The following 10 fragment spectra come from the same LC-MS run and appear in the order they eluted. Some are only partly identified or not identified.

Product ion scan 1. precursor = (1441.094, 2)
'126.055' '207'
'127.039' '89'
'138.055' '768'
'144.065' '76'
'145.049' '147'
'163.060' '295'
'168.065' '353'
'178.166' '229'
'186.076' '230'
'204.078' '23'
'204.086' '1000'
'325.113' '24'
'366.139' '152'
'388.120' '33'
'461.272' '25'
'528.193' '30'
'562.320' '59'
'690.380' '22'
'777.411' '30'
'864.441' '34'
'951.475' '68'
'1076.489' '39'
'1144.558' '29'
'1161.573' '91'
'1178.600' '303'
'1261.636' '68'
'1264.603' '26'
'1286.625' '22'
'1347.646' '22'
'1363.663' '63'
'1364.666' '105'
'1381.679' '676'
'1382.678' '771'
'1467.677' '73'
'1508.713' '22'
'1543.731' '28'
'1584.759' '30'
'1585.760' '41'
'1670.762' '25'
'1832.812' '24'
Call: LN[+1702.5813]SSSQTNSLK
How sure: 90%
Other contenders: nothing close
Intensity explained: 74%; Neutral mass: 2880.173 Da; Order taken from the database: L1-N2, N8-K11
Matched peaks: [(138.055, "HexNAc fragment"), (144.065, "HexNAc fragment"), (168.065, "HexNAc-2H2O"), (186.076, "HexNAc-H2O"), (204.086, "HexNAc"), (366.139, "HexHexNAc"), (461.272, "y4+"), (528.193, "Hex2HexNAc"), (562.320, "y5+"), (690.380, "y6+"), (777.411, "y7+"), (864.441, "y8+"), (951.475, "y9+"), (1178.600, "Y0+"), (1381.679, "Y1+"), (1382.678, "Y1+ 13C"), (1584.759, "Y2+"), (1585.760, "Y2+ 13C")]

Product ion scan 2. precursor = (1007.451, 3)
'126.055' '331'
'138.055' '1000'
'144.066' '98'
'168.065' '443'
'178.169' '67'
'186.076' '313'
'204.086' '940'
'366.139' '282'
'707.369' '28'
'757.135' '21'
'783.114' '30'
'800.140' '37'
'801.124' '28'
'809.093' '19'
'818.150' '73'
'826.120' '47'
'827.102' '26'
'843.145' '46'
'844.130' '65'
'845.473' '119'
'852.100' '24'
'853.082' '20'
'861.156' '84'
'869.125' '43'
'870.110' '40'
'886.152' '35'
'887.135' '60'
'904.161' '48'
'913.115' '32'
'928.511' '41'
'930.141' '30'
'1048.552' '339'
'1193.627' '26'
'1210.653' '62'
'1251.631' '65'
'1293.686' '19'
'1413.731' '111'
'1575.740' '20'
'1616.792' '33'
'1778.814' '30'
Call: no reliable match
Neutral mass: 3019.331 Da

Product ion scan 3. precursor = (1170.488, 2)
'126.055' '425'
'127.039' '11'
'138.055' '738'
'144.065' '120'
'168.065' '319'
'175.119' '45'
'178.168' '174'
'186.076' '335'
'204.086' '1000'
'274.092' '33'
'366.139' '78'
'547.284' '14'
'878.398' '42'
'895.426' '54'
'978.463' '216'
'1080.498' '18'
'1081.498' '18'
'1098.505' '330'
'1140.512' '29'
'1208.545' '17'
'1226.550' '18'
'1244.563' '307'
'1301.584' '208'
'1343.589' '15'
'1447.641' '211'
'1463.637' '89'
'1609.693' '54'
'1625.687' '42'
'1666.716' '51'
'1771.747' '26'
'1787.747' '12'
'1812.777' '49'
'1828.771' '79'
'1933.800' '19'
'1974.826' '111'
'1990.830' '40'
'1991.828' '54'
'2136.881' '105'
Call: SFN[+1444.5339]ATAER
How sure: 90%
Other contenders: nothing close
Intensity explained: 71%; Neutral mass: 2338.961 Da; Order taken from the database: S1-N3, A4-E7
Matched peaks: [(138.055, "HexNAc fragment"), (144.065, "HexNAc fragment"), (168.065, "HexNAc-2H2O"), (175.119, "y1+"), (186.076, "HexNAc-H2O"), (204.086, "HexNAc"), (366.139, "HexHexNAc"), (547.284, "y5+"), (895.426, "Y0+"), (1098.505, "Y1+"), (1244.563, "Y1+Fuc+"), (1301.584, "Y2+"), (1447.641, "Y2+Fuc+"), (1463.637, "Y3+"), (1625.687, "Y4+"), (1787.747, "Y5+")]

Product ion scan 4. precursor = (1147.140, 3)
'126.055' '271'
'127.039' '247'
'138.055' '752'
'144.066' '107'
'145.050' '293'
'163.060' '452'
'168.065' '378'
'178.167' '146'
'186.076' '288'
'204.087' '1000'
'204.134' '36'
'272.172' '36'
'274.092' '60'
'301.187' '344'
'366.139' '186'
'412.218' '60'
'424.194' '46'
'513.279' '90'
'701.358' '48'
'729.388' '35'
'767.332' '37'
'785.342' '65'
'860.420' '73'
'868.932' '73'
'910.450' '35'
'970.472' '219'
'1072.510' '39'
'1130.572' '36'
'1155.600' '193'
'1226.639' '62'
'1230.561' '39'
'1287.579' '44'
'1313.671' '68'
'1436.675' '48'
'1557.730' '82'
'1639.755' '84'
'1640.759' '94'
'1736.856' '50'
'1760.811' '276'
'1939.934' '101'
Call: VIC[+57.0215]TGPNDTSPGSPR with an N-glycan of about 1882 Da, composition not settled
How sure: 90%
Other contenders: nothing close
Neutral mass: 3438.398 Da
Matched peaks: [(138.055, "HexNAc fragment"), (144.066, "HexNAc fragment"), (168.065, "HexNAc-2H2O"), (186.076, "HexNAc-H2O"), (204.087, "HexNAc"), (272.172, "y2+"), (274.092, "NeuAc-H2O"), (366.139, "HexHexNAc"), (513.279, "y5+"), (701.358, "y7+"), (1557.730, "Y0+"), (1760.811, "Y1+")]

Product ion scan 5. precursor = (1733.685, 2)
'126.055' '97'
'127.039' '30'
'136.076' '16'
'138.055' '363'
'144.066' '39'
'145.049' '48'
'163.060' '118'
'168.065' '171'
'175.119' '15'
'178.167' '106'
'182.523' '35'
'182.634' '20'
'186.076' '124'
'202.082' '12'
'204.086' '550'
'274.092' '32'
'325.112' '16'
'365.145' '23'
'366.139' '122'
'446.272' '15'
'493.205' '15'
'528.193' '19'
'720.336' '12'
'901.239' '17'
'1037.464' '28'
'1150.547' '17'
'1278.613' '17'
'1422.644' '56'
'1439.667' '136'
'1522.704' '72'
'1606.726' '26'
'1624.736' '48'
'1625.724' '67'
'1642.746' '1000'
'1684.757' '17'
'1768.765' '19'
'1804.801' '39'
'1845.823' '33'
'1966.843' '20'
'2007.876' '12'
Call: NSYQLC[+57.0215]NN[+2026.6870]GTLR
How sure: 90%
Other contenders: nothing close
Intensity explained: 74%; Neutral mass: 3465.355 Da; Order taken from the database: N1-S2, L5-N8, G9-L11
Matched peaks: [(136.076, "Imm-Y"), (138.055, "HexNAc fragment"), (144.066, "HexNAc fragment"), (168.065, "HexNAc-2H2O"), (175.119, "y1+"), (186.076, "HexNAc-H2O"), (202.082, "b2+"), (204.086, "HexNAc"), (365.145, "b3+"), (366.139, "HexHexNAc"), (446.272, "y4+"), (493.205, "b4+"), (528.193, "Hex2HexNAc"), (720.336, "Y0++"), (1439.667, "Y0+"), (1642.746, "Y1+"), (1845.823, "Y2+"), (2007.876, "Y3+")]

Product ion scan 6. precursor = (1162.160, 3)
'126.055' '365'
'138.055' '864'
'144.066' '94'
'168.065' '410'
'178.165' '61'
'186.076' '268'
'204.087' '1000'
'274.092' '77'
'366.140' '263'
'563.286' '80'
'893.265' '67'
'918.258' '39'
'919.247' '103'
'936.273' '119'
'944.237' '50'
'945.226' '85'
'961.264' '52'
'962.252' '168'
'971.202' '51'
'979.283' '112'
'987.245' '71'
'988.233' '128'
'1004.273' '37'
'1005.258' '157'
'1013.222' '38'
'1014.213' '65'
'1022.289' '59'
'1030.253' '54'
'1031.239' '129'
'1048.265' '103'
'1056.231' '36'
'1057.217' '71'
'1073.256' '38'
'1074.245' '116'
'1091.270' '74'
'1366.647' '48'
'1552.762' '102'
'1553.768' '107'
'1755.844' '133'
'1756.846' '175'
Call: no peptide assigned
Neutral mass: 3483.458 Da

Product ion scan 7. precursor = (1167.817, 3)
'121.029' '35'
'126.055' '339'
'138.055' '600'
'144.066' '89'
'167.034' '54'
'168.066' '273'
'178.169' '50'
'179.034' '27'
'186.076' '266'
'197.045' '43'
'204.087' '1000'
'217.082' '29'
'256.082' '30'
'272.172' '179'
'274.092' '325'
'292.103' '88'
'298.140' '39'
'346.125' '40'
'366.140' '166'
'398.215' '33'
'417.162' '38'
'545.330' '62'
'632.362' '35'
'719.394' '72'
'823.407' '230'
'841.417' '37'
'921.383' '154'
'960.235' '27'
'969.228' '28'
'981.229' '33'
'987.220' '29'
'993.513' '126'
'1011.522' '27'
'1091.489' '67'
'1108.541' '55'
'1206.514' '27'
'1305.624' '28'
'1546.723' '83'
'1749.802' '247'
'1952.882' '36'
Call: GN[+1954.7036]YSC[+57.0215]FVSSPSITK
How sure: 90%
Other contenders: nothing close
Intensity explained: 66%; Neutral mass: 3500.429 Da; Order taken from the database: G1-V7, P10-K14
Matched peaks: [(138.055, "HexNAc fragment"), (144.066, "HexNAc fragment"), (168.066, "HexNAc-2H2O"), (186.076, "HexNAc-H2O"), (204.087, "HexNAc"), (274.092, "NeuAc-H2O"), (292.103, "NeuAc"), (366.140, "HexHexNAc"), (545.330, "y5+"), (632.362, "y6+"), (719.394, "y7+"), (1108.541, "y10-NH3+"), (1546.723, "Y0+"), (1749.802, "Y1+"), (1952.882, "Y2+")]

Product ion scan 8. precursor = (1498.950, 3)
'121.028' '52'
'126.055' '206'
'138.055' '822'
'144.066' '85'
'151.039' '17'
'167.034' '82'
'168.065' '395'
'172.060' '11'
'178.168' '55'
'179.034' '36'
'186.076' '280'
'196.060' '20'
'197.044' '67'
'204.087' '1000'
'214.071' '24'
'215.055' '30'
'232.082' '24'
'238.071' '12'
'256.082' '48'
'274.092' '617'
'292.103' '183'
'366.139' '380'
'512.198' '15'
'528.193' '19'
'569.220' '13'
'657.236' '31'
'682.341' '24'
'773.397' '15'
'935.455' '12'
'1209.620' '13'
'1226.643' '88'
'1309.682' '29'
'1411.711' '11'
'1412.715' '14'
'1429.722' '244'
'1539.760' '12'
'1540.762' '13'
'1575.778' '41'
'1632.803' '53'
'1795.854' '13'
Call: unknown
Neutral mass: 4493.828 Da

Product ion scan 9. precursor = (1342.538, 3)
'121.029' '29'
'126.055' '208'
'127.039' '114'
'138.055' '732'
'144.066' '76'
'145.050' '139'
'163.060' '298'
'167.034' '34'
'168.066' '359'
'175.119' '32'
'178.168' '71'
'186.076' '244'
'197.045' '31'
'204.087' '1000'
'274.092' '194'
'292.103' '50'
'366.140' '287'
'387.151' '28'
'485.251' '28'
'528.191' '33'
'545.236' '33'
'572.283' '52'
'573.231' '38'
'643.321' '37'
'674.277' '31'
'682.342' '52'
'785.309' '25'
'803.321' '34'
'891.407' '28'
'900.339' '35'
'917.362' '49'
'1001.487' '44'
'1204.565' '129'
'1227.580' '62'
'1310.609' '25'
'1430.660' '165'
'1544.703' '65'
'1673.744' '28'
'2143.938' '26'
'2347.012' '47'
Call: AAEDWTENPEPFNASFYR with an N-glycan of about 1882 Da, composition not settled
How sure: 90%
Other contenders: nothing close
Neutral mass: 4024.592 Da
Matched peaks: [(138.055, "HexNAc fragment"), (144.066, "HexNAc fragment"), (168.066, "HexNAc-2H2O"), (175.119, "y1+"), (186.076, "HexNAc-H2O"), (204.087, "HexNAc"), (274.092, "NeuAc-H2O"), (292.103, "NeuAc"), (366.140, "HexHexNAc"), (387.151, "b4+"), (485.251, "y3+"), (528.191, "Hex2HexNAc"), (545.236, "a5+"), (572.283, "y4+"), (573.231, "b5+"), (643.321, "y5+"), (674.277, "b6+"), (785.309, "b7-H2O+"), (803.321, "b7+"), (900.339, "b8-NH3+"), (917.362, "b8+"), (1001.487, "y8+"), (1227.580, "y10+"), (2143.938, "Y0+"), (2347.012, "Y1+")]

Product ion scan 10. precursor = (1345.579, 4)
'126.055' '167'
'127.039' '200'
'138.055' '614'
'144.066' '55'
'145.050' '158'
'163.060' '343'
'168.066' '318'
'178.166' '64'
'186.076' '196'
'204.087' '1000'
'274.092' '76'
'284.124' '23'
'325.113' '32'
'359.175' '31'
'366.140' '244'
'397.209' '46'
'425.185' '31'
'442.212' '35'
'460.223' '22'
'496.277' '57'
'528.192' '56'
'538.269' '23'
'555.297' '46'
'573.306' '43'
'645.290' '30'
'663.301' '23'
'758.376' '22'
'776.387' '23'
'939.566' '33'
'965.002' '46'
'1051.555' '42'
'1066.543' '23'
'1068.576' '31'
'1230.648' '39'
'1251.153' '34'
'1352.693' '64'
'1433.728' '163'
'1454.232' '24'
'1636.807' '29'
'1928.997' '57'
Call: LNMTLPDALVPTFSISNHSLK with an N-glycan of about 3081 Da, composition not settled
How sure: 90%
Other contenders: nothing close
Neutral mass: 5378.287 Da
Matched peaks: [(138.055, "HexNAc fragment"), (144.066, "HexNAc fragment"), (168.066, "HexNAc-2H2O"), (186.076, "HexNAc-H2O"), (204.087, "HexNAc"), (274.092, "NeuAc-H2O"), (284.124, "internal PDA"), (359.175, "b3+"), (366.140, "HexHexNAc"), (397.209, "internal LPDA"), (442.212, "b4-H2O+"), (460.223, "b4+"), (496.277, "internal PDALV"), (528.192, "Hex2HexNAc"), (555.297, "b5-H2O+"), (573.306, "b5+"), (1051.555, "b10-NH3+"), (1068.576, "b10+"), (1230.648, "y11+"), (1251.153, "Y1++"), (1352.693, "Y2++"), (1433.728, "Y3++")]

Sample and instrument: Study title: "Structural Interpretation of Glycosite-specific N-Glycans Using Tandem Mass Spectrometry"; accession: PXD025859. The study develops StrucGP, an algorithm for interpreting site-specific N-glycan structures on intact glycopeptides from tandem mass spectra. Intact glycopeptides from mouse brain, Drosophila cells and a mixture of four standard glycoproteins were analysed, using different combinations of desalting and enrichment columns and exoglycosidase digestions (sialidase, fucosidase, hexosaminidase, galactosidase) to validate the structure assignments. Recorded for this sample: organism: Mus musculus; material: brain; treatment: untreated; extract: C18 desalting, MAX then HILIC glycopeptide enrichment. The proteins had been digested by trypsin. Data were collected with HCD fragmentation on Orbitrap Fusion Lumos.